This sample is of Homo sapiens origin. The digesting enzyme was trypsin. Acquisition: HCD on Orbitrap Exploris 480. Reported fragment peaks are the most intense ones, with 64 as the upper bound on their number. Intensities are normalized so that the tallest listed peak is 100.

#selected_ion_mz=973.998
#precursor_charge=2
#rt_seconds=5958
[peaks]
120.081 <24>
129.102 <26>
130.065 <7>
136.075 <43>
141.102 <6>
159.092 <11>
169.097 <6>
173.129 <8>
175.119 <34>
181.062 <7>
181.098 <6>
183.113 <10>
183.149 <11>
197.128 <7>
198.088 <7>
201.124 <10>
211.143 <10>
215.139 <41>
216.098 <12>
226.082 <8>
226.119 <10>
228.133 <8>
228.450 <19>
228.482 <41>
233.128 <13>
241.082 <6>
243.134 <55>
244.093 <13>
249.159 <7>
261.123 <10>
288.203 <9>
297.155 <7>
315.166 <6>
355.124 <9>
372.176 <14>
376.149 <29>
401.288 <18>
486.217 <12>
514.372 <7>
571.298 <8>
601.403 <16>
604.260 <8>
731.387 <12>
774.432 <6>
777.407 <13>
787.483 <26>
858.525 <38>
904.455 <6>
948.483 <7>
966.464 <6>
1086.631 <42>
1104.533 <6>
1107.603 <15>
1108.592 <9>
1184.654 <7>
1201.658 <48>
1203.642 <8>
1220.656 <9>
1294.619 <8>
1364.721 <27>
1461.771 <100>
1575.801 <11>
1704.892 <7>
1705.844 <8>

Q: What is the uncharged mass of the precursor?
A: (m/z − 1.00728) × 2 = 1945.981 Da.

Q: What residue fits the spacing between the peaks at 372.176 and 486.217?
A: The gap is 114.041, which matches asparagine (N), residue mass 114.043.

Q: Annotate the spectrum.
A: y1 at 175.119 | y2 at 288.203 | y3 at 401.288 | y4 at 514.372 | y5 at 601.403 | y6 at 787.483 | y7 at 858.525 | y9 at 1086.631 | y10 at 1201.658 | y11 at 1364.721 | y12 at 1461.771 | y12²⁺ at 731.387 | y13 at 1575.801 | b2 at 243.134 | b3 at 372.176 | b4 at 486.217 | a2 at 215.139 | int(SI-CO) at 173.129 | int(SI-H2O) at 183.113 | int(SI) at 201.124 | int(EN-CO) at 216.098 | int(EN-H2O) at 226.082 | int(PY-CO) at 233.128 | int(EN) at 244.093 | int(PY) at 261.123 | int(PYD) at 376.149 | int(PYDLD) at 604.260 | Y immonium at 136.075 | W immonium at 159.092

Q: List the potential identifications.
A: LEENPYDLDAWSILIR, firm, 99%

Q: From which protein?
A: Cleavage stimulation factor subunit 3 (CSTF3, Q12996), residues 25 to 40.

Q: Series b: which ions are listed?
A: b2, b3 and b4.

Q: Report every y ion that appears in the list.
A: y1, y2, y3, y4, y5, y6, y7, y9, y10, y11, y12 and y13.